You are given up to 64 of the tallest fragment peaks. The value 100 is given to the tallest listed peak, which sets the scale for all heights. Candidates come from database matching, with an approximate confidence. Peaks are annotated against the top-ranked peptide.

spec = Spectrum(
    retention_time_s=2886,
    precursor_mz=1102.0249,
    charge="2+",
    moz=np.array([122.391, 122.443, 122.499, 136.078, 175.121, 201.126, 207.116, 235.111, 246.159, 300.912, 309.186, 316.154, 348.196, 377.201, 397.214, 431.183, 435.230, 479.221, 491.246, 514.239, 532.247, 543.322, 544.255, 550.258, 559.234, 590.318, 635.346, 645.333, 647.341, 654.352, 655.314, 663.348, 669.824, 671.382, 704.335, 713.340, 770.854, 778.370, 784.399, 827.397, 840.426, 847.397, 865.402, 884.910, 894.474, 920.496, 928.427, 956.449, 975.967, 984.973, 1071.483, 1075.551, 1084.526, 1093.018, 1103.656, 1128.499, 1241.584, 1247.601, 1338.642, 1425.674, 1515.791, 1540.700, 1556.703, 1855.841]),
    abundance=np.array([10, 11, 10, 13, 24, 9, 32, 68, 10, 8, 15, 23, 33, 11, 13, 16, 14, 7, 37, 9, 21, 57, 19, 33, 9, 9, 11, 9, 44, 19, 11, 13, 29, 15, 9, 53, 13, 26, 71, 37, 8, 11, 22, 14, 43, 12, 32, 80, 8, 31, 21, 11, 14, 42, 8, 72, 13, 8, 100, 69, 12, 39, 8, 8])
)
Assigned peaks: y1+ +R at 175.12 | y2+ +A at 246.16 | y3+ +M at 377.20 | y4+ +N at 491.25 | y5+ +V at 590.32 | y6+ +G at 647.34 | y7+ +H at 784.40 | y9+ +GD at 956.45 | y10+ +D at 1071.48 | y11+ +G at 1128.50 | y12+ +I at 1241.58 | y13+ +P at 1338.64 | y13++ at 669.82 | y14+ +S at 1425.67 | y14++ at 713.34 | y15+ +D at 1540.70 | y15++ at 770.85 | y16++ +L at 827.40 | y17++ +D at 884.91 | y18+ +S at 1855.84 | y18++ at 928.43 | y19++ +L at 984.97 | b2+ +AY at 235.11 | b3+ +L at 348.20 | b4+ +S at 435.23 | b5+ +D at 550.26 | b6+ +L at 663.35 | b7+ +D at 778.37 | b8+ +S at 865.40 | b10+ +PI at 1075.55 | b12+ +GD at 1247.60 | b15+ +GDH at 1556.70 | y14-H2O++ at 704.34 | y19-H2O++ at 975.97 | b5-H2O+ at 532.25 | b6-H2O+ at 645.33 | b8-H2O+ at 847.40 | a2+ at 207.12 | a6+ at 635.35 | parent-H2O++ at 1093.02 | int. LS at 201.13 | int. LSD at 316.15 | int. SDLD at 431.18 | int. YLSD at 479.22 | imm. Y at 136.08
Match: AYLSDLDSPIGDGDHGVNMAR (near certain)
Modified residues: none
Monoisotopic mass: 2202.0011 Da
Explained intensity: 81%
Bonds covered: 18 of 20
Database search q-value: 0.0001
Observed mass: 2202.035 Da
Order taken from the database: A1-Y2, G13-D14

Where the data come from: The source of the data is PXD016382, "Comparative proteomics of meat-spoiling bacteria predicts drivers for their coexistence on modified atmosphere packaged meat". Conditions of this sample: material: bacterial cells; medium: meat simulation medium; time: exponential growth phase. Digestion protease: trypsin. The peptide ions were fragmented by HCD; the mass spectrometer was Q Exactive HF-X.